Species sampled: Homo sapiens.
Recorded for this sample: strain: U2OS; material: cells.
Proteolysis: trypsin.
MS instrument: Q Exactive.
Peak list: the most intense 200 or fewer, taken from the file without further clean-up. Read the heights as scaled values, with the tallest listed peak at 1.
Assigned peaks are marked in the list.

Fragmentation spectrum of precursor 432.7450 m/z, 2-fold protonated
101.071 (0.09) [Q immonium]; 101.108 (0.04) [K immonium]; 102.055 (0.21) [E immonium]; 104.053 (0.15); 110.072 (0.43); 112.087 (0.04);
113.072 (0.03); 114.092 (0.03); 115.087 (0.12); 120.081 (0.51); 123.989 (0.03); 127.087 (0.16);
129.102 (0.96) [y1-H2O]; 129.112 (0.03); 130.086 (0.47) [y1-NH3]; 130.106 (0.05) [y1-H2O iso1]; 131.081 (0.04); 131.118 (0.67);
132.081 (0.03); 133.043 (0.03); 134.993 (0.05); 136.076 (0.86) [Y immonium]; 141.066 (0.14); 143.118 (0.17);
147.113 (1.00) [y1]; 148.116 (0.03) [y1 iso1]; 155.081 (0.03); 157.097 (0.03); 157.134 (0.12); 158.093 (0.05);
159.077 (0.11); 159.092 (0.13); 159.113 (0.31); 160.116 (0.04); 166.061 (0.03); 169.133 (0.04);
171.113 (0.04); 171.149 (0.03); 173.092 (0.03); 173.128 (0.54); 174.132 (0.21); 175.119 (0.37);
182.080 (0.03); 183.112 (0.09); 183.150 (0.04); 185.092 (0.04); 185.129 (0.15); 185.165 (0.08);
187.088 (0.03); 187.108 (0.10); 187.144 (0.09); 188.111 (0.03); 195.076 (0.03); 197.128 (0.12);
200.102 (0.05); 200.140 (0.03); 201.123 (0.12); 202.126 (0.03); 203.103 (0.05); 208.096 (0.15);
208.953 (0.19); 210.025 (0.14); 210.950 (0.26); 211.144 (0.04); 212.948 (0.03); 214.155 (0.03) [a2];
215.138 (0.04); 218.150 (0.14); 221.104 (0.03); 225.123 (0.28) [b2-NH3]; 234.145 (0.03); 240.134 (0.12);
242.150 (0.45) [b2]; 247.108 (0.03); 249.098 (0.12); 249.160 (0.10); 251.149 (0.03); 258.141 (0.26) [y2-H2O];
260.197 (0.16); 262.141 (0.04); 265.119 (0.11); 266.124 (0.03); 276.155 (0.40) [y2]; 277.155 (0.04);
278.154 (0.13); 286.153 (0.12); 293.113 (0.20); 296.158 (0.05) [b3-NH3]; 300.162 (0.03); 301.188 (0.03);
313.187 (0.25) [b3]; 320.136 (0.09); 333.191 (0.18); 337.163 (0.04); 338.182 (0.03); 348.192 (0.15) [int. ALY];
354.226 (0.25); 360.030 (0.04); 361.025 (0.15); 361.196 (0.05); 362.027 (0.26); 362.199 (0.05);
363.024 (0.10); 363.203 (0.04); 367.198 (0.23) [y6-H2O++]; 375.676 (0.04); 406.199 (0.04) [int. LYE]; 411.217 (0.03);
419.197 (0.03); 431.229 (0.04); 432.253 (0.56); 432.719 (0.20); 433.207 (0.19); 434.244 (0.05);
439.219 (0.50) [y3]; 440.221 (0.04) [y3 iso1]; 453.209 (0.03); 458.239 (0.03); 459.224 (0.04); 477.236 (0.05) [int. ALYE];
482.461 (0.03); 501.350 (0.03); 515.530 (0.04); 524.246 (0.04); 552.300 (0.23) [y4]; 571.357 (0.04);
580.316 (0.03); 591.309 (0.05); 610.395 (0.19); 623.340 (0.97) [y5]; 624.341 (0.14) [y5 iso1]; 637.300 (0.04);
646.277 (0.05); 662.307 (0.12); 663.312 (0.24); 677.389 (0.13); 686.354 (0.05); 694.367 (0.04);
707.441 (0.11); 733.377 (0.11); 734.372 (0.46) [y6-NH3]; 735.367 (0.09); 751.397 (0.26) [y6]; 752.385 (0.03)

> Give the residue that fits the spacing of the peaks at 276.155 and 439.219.
The interval measures 163.064 and matches tyrosine (Y), residue mass 163.063.

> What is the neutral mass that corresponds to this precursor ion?
Take the m/z, subtract 1.00728, multiply what remains by 2, and you get 863.475 Da.

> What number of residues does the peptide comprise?
A total of 7 residues.

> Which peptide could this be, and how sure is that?
LQALYEK
Match probability: 0.99